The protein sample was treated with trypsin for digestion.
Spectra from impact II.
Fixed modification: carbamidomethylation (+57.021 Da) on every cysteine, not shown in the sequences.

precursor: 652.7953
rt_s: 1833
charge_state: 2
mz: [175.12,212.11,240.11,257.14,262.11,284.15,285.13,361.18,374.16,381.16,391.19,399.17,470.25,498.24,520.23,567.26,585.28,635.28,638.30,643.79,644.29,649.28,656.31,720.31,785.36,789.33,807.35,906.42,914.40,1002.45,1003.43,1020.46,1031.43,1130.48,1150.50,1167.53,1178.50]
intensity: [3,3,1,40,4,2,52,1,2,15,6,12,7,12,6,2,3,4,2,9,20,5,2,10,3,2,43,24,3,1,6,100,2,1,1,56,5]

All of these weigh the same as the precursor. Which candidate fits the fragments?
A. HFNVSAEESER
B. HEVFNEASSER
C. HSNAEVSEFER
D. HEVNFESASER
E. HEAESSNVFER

The answer is A. Matched b and y ions: 16 for A, 4 for B, 3 for C, 4 for D and 2 for E.

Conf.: 0.99
Fragment ions: 1020.46 y9, 1167.53 y10, 285.13 b2, 807.35 y7, 257.14 a2, 906.42 y8, 644.29 precursor-NH3^2, 381.16 b3-H2O, 498.24 b4, 399.17 b3, 720.31 y6, 643.79 precursor-H2O^2, 470.25 a4, 520.23 y4, 1003.43 y9-NH3, 391.19 y3, 649.28 y5, 914.40 b8, 785.36 b7, 585.28 b5, 656.31 b6, 567.26 b5-H2O, 638.30 b6-H2O, 789.33 y7-H2O, 374.16 y3-NH3, 1150.50 y10-NH3, 1130.48 b10, 1002.45 y9-H2O, 361.18 internal FNV